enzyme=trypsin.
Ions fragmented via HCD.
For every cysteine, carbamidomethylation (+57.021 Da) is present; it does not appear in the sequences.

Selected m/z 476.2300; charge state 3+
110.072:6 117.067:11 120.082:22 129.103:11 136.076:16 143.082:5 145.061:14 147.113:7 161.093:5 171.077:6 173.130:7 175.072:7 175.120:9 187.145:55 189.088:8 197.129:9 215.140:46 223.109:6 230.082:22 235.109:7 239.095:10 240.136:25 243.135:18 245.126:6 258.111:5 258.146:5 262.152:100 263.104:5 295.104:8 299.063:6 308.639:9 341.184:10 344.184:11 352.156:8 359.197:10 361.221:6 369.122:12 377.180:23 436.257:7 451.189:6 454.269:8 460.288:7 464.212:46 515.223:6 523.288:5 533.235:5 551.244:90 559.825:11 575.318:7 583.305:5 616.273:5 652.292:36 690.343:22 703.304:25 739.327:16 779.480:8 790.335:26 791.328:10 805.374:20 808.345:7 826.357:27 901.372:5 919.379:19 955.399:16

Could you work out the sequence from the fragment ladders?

The precursor appears at m/z 476.2300 with charge 3+; its neutral mass is 1425.668 Da.

y-ion ladder, read starting at the C-terminus, from H2O plus a proton (19.018):
y1 175.120: +156.102 = R
y2 262.152: +87.032 = S
y3 377.180: +115.028 = D
y4 464.212: +87.032 = S
y5 551.244: +87.032 = S
y6 652.292: +101.048 = T
y7 739.327: +87.035 = S
y8 826.357: +87.030 = S
y9 955.399: +129.042 = E
Delta mass, final y ion to intact peptide (MH+): 471.28 = an unassigned stretch

The b series goes from the N-terminus, and its starting value is a proton (1.007):
b2 145.061: +144.054 = possibly G + S
b3 258.146: +113.085 = L/I
b4 359.197: +101.051 = T

Given the precursor mass, the b ion at 359.197 and the y ion at 955.399 break bonds that are 113.09 apart: L/I

Sequence with mass gaps: [144.054 Da]LTLESSTSSDSR. L = Leu or Ile.

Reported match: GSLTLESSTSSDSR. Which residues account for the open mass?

- GS: calculated 144.053, observed 144.054
Calculated mass 1425.658 Da; observed 1425.668 Da.

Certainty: 99%
Annotated peaks:
117.07,a2+
145.06,b2+
161.09,int(ST-CO)
171.08,int(ST-H2O)
175.07,int(SS)
175.12,y1+
187.15,int(LT-CO)
189.09,int(ST)
197.13,int(LT-H2O)
215.14,int(LT)
240.14,b3-H2O+
243.14,int(LE)
245.13,y2-NH3+
258.15,b3+
262.15,y2+
341.18,b4-H2O+
344.18,int(TLE)
359.20,b4+
377.18,y3+
454.27,b5-H2O+
464.21,y4+
533.24,y5-H2O+
551.24,y5+
652.29,y6+
739.33,y7+
808.35,y8-H2O+
826.36,y8+
955.40,y9+